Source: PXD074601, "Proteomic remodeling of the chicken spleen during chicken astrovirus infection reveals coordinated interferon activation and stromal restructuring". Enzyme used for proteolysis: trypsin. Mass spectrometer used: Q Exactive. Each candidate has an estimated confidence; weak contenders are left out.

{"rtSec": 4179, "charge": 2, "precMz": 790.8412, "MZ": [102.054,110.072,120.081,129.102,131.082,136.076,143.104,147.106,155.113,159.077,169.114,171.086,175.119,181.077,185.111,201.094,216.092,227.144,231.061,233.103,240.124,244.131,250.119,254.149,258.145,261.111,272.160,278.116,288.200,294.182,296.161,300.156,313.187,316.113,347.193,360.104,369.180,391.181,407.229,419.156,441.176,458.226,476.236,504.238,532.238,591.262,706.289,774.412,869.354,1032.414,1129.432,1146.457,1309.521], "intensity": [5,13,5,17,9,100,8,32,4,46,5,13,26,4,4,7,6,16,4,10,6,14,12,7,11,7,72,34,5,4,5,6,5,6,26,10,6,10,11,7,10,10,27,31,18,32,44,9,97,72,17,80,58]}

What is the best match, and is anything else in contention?
TGLYNYYDDEAEK
Confidence in the match: 0.99

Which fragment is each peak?
136.08 immonium Y; 869.35 y7; 1146.46 y9; 1032.41 y8; 272.16 b3; 1309.52 y10; 159.08 b2; 706.29 y6; 591.26 y5; 476.24 y4; 347.19 y3; 532.24 b5-NH3; 129.10 y1-H2O; 1129.43 y9-NH3; 258.15 y2-H2O; 458.23 y4-H2O; 360.10 int. DDE; 441.18 int. YNY; 131.08 a2; 254.15 b3-H2O; 316.11 int. DEA; 102.05 immonium E; 231.06 int. DD

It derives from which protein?
Serpin H1 (SERPINH1, P13731), residues 227 to 239.

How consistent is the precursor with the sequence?
0.0 ppm, based on a calculated m/z of 790.8412.

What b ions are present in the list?
b2 and b3.

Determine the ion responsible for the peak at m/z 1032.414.
m/z 1032.414 is identified as y8, representing the last 8 residues (YYDDEAEK), charge 1+.